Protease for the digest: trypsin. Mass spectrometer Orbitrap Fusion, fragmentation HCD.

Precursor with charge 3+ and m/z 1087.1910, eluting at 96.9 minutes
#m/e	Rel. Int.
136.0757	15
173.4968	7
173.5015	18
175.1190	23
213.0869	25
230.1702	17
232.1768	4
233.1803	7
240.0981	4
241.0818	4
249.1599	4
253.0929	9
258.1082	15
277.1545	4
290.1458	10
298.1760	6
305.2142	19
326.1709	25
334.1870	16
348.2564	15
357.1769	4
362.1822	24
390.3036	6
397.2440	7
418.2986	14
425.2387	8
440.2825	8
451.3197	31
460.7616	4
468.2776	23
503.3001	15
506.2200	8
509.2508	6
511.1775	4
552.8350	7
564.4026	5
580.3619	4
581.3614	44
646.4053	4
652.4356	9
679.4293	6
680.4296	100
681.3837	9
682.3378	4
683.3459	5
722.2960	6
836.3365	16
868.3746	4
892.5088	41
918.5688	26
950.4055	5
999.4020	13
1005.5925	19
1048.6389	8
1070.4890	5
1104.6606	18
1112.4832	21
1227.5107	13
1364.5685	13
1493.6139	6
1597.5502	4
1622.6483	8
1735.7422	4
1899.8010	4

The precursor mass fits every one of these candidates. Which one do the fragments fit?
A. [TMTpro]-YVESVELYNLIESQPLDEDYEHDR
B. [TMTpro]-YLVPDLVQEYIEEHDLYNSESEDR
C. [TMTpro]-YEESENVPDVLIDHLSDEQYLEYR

Selected: B, [TMTpro]-YLVPDLVQEYIEEHDLYNSESEDR. b and y ions matched in the spectrum: 3 for A, 19 for B and 2 for C.

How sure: 0.99
Peaks accounted for:
mz,ion
136.0757,imm. Y
175.1190,y1
213.0869,int. PD
240.0981,int. QE-H2O
249.1599,int. YI-CO
253.0929,int. HD
258.1082,int. QE
277.1545,int. YI
290.1458,y2
305.2142,whole tag
326.1709,int. PDL
357.1769,int. VQE
425.2387,int. LVPD
440.2825,a1
468.2776,b1
506.2200,y4
511.1775,int. EEHD
581.3614,b2
652.4356,a3
680.4296,b3
682.3378,int. PDLVQE
722.2960,y6
836.3365,y7
868.3746,y14++
892.5088,b5
999.4020,y8
1005.5925,b6
1104.6606,b7
1112.4832,y9
1227.5107,y10
1364.5685,y11
1493.6139,y12
1622.6483,y13
1735.7422,y14